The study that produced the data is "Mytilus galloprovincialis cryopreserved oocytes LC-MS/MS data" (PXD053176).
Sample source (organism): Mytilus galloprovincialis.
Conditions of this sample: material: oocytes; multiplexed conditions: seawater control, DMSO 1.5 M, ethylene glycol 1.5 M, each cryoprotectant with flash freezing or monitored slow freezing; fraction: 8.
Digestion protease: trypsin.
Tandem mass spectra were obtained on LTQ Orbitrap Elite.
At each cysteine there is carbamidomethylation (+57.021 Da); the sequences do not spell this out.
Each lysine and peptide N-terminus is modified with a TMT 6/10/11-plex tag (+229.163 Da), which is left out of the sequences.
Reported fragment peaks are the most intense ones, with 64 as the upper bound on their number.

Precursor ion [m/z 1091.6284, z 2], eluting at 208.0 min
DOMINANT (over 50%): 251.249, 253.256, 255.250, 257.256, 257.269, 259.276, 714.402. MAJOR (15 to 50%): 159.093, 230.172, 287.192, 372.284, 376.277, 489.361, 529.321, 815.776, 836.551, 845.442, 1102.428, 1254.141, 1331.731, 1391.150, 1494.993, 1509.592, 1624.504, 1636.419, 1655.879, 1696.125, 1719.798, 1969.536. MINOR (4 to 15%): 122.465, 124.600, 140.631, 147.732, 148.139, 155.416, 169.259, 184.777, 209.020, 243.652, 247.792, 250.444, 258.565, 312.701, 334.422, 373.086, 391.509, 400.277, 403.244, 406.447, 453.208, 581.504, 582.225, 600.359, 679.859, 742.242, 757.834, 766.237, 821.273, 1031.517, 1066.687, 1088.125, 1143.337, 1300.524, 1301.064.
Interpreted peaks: 376.28 y1; 489.36 y2; 836.55 y5; 287.19 b1; 400.28 b2; 529.32 b3; 600.36 b4; 714.40 b5; 845.44 b6; 1031.52 b7; 372.28 a2; 159.09 immonium W; 230.17 intact tag
Likeliest peptide: GIEANMWLTTLSFIK, probability 99%
Modifications: only the fixed ones
Monoisotopic mass: 2181.2273 Da
Precursor mass error: +6.8 ppm
Matched intensity: 27%
Cleavages seen: 10 of 14
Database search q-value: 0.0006
Source protein: Vitellogenin domain-containing protein (MGAL_10B076141, A0A8B6HLJ4)
Location: 405-419
Taxon: Mytilus galloprovincialis
Measured neutral mass: 2181.242 Da
Residues whose order the peaks leave open: L8-T10, L11-F13